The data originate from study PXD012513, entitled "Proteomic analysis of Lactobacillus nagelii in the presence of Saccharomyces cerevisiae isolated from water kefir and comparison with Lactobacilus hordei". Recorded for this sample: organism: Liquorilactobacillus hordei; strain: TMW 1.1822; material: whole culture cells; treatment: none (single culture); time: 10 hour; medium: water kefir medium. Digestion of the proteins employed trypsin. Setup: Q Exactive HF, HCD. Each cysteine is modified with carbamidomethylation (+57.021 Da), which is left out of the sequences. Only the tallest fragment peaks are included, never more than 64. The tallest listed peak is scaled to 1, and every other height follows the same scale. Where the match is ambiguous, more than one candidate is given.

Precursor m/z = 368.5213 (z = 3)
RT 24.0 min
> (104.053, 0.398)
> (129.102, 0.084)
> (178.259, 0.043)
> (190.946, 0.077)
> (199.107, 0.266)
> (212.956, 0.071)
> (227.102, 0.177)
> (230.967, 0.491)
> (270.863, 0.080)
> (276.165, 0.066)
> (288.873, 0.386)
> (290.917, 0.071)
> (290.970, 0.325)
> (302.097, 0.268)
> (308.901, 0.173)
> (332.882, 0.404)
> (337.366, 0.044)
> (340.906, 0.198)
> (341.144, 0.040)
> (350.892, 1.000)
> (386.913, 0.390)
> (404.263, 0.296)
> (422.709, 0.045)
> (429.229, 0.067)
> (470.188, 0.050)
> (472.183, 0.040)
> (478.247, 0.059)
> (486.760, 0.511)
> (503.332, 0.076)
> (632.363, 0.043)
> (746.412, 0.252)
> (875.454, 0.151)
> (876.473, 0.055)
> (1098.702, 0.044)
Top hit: MPENEVTRK
Conf.: almost certain, 99%
Elemental formula: C45H78N14O16S | Theoretical neutral mass: 1102.5441 Da | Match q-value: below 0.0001 | Observed mass: 1102.542 Da | Residues whose order the peaks leave open: T7-K9
Ion assignments:
y8++	486.76
M immonium	104.05
y3+	404.26
y6+	746.41
y7+	875.45
y1-H2O+	129.10
y4+	503.33
y7-H2O++	429.23
y8-NH3++	478.25
int. PENE	470.19
y5+	632.36
b4+	472.18
int. PEN	341.14